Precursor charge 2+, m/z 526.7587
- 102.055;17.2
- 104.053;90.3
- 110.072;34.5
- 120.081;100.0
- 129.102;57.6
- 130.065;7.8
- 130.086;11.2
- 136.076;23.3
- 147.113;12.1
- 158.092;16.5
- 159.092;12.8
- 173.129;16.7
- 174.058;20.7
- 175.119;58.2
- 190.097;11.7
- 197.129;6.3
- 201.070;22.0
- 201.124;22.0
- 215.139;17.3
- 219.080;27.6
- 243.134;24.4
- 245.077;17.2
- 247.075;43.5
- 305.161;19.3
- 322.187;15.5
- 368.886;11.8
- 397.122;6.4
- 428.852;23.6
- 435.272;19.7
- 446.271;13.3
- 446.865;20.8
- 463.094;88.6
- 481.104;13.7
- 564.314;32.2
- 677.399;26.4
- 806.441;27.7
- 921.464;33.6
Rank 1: MDELQ[Deamidated]LFR
Posterior probability: 99%
Mods: deamidation on Q5 | Formula: C46H73N11O15S | Precursor mass error: +1.9 ppm | Protein: Transitional endoplasmic reticulum ATPase (Vcp, P46462) | Residues: 46-53 | Precursor neutral mass: 1051.503 Da
Peak annotations:
mz,ion
102.06,imm(E)
104.05,imm(M)
120.08,imm(F)
158.09,y(1)-NH3
175.12,y(1)
215.14,internal-EL-CO
219.08,a(2)
243.13,internal-EL
245.08,internal-DE
247.08,b(2)
305.16,y(2)-NH3
322.19,y(2)
435.27,y(3)
564.31,y(4)
677.40,y(5)
806.44,y(6)
921.46,y(7)

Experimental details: The sample was sourced from Rattus norvegicus. The study defines the protein composition of scent marks deposited by female rats and compares it with voided urine and clitoral gland extracts to identify the tissue origin of scent proteins. Samples come from Brown Norway and Wistar Han laboratory females and from wild-caught females, and were analysed by label-free quantitative proteomics. The sample was digested using trypsin.